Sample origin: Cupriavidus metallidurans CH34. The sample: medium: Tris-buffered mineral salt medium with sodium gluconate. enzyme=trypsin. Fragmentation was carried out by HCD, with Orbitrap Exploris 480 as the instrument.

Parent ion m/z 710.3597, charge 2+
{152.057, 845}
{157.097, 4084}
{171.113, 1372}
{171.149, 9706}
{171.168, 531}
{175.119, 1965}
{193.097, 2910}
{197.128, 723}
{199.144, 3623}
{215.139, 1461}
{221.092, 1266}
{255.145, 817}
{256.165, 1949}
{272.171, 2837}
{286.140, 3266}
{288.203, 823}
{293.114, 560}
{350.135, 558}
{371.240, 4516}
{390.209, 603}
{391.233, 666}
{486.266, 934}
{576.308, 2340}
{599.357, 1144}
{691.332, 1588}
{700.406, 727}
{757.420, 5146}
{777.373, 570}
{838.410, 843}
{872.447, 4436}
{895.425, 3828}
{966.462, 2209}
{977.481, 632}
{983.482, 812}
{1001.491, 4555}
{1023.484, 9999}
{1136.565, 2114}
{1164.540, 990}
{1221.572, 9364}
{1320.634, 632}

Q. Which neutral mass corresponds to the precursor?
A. Mass (neutral) 1418.705 Da, computed as (m/z − 1.00728) × 2.

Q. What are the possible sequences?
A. VVGYEDGTLDVPR
Match confidence: very high, 99%

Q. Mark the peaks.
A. {"175.119": "y1", "272.171": "y2", "371.240": "y3", "486.266": "y4", "757.420": "y7", "872.447": "y8", "1001.491": "y9", "1221.572": "y11", "1320.634": "y12", "199.144": "b2", "256.165": "b3", "255.145": "y2-NH3", "983.482": "y9-H2O", "171.149": "a2", "193.097": "int GY-CO", "197.128": "int VP", "215.139": "int TL", "221.092": "int GY", "293.114": "int YE", "350.135": "int GYE"}
Probably co-isolated: GVEIGAGFDSVSQR (2+, m/z 711.35): b2 157.097, b3 286.140, y3 390.209, y5 576.308, y6 691.332, y7 838.410, y8 895.425, y9 966.462, y10 1023.484, y11 1136.565